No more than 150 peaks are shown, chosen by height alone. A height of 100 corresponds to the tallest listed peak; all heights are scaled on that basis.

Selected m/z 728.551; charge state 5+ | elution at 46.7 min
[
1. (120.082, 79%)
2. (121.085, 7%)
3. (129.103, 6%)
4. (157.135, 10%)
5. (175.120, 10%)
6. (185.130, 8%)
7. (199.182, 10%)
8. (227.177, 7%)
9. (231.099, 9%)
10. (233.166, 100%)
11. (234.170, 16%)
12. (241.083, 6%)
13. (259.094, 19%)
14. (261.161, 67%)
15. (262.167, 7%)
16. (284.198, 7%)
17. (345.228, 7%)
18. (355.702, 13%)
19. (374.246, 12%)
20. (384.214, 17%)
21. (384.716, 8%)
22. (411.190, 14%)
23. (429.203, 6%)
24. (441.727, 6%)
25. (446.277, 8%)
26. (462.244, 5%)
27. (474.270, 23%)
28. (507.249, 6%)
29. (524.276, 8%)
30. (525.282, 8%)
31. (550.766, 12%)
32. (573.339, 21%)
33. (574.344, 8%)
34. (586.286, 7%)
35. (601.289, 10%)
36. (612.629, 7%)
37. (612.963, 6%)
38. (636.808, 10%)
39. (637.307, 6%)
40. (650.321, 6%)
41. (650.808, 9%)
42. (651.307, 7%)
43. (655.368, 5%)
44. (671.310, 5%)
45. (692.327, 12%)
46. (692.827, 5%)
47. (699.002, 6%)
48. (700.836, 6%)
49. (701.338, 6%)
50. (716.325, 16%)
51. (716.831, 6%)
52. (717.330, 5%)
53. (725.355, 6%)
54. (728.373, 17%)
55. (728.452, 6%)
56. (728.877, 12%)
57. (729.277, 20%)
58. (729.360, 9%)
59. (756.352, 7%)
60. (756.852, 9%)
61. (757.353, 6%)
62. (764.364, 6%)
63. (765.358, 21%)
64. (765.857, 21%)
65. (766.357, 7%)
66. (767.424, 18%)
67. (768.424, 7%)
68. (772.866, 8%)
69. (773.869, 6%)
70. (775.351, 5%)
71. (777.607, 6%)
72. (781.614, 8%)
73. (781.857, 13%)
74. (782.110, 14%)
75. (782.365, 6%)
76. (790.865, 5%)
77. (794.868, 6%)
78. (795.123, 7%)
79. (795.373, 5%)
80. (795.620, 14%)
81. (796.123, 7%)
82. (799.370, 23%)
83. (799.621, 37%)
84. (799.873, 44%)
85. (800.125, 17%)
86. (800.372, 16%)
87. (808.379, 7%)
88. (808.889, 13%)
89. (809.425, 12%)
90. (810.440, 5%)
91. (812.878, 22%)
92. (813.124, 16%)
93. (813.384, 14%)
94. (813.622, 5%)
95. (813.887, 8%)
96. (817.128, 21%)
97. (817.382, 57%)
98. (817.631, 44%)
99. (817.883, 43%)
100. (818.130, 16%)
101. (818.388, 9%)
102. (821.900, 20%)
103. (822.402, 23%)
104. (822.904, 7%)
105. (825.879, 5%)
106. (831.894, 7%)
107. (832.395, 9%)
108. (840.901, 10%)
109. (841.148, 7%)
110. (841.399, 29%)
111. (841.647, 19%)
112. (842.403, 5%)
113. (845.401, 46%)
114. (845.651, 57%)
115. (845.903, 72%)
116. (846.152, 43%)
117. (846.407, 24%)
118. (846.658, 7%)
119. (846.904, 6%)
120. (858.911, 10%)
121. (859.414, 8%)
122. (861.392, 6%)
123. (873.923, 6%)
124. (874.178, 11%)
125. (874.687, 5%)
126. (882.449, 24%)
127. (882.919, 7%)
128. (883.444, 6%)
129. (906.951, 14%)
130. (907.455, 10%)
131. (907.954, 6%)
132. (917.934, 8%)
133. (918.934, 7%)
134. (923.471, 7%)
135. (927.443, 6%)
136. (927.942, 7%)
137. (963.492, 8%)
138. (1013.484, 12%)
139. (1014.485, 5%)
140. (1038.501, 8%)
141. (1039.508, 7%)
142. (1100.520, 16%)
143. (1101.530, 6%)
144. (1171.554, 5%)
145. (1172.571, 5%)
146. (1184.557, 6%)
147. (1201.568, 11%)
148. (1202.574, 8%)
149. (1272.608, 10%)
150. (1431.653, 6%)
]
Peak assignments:
233.166 a2
120.082 Imm-F
261.161 b2
799.873 y15-NH3²⁺
882.449 y8
474.270 y4
799.370 y15-H2O²⁺
573.339 b6
767.424 y7
384.214 y7²⁺
716.325 y13²⁺
800.372 y15-NH3²⁺+i
234.170 a2+i
1100.520 y10
355.702 y6²⁺
550.766 y10²⁺
1013.484 y9
374.246 b3
175.120 y1
858.911 y16²⁺
650.808 y12²⁺
772.866 y14²⁺
574.344 b6+i
859.414 y16²⁺+i
384.716 y7²⁺+i
927.942 y17²⁺+i
345.228 y3
808.379 y15²⁺
262.167 b2+i
121.085 Imm-F+i
586.286 y11²⁺
768.424 y7+i
651.307 y12²⁺+i
716.831 y13²⁺+i
764.364 y14-NH3²⁺
1101.530 y10+i
441.727 y8²⁺
927.443 y17²⁺
1431.653 y13
699.002 b19³⁺
507.249 y9²⁺
1014.485 y9+i
1171.554 y11
717.330 y13²⁺+2i
655.368 b12²⁺
First choice: FLLAAGADREHKTDEMHTALMEASMDGHVEVAR
Conf.: almost certain, 99%
Other candidates: -
Calculated mass: 3637.7076 Da | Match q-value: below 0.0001 | Source protein: Ankyrin repeat domain-containing protein 17 isoform X1 (LOC113496677, A0A7E5VUF2) | Protein positions: 381-413 | Organism: Trichoplusia ni | Residues whose order the peaks leave open: F1-L2, A4-G6, A7-K12, T13-M16, H28-V29, V31-A32

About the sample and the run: Sampled organism(s): Trichoplusia ni. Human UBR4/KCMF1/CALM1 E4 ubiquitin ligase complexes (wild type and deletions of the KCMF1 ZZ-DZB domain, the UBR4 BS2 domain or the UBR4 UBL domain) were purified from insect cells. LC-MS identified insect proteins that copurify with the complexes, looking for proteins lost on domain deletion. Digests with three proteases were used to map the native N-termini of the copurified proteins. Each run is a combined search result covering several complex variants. Sample details: strain: High Five cells; material: purified recombinant human UBR4/KCMF1/CALM1 complex with copurified insect proteins; extract: HisTrap affinity and size-exclusion purification. Enzyme: trypsin. Acquisition: HCD on Orbitrap Exploris 480.